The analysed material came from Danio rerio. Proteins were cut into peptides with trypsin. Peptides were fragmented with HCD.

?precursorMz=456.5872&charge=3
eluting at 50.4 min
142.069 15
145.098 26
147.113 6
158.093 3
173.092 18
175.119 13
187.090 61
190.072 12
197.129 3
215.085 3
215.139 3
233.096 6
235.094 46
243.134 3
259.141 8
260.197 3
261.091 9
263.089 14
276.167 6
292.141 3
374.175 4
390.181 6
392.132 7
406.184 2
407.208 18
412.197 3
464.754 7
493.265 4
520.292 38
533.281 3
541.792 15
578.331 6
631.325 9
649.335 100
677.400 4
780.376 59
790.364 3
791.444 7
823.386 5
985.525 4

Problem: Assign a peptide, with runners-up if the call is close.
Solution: TALPGHNVGFNIK
Reliability: 0.99
Alternative assignments: -

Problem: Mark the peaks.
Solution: 145.098 (a2+) | 147.113 (y1+) | 173.092 (b2+) | 260.197 (y2+) | 464.754 (y8++) | 493.265 (y9++) | 533.281 (y10-NH3++) | 541.792 (y10++) | 578.331 (y5+) | 677.400 (y6+) | 791.444 (y7+) | 985.525 (y9+)

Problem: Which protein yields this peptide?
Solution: Elongation factor 1-alpha (eef1a1l3, Q7ZWA1), residues 326 to 338.

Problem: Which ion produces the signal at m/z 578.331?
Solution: It is y5+ at m/z 578.331: the last 5 residues (GFNIK), charge 1+.

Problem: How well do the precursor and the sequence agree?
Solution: The error is +2.9 ppm, given a calculated m/z of 456.5859.